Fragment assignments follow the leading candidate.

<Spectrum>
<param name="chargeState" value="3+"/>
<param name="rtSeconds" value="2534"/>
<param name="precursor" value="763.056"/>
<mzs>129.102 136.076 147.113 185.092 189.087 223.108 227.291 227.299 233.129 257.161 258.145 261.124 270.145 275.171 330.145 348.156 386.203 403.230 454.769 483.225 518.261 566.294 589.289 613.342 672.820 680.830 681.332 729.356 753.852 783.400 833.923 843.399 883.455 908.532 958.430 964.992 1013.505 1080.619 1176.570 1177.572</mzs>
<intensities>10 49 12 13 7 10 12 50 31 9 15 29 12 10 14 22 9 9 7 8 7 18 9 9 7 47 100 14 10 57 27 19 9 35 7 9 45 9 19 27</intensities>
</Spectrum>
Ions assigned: 613.342: y5+, 908.532: y8+ +PVV, 454.769: y8++, 1080.619: y10+ +TA, 783.400: y15++, 833.923: y16++ +T, 883.455: y17++ +V, 964.992: y18++ +Y, 189.087: b2+ +TS, 270.145: b3-H2O+, 258.145: internal-SVA, 136.076: Y immonium
Ranking:
1. TSVAYVTPGDSETAPVVTVTHR, strong
Protein match: SLAM family member 5 (CD84, Q9UIB8)
Species: Homo sapiens

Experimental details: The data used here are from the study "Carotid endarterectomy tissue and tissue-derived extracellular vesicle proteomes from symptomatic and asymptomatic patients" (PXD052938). The sample comes from Homo sapiens. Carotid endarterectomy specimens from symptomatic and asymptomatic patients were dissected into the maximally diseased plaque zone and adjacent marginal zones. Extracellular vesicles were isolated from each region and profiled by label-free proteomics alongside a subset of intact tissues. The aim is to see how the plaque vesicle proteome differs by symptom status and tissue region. The protease here was trypsin. The measurements used Orbitrap Exploris 480 as the mass spectrometer and HCD for fragmentation.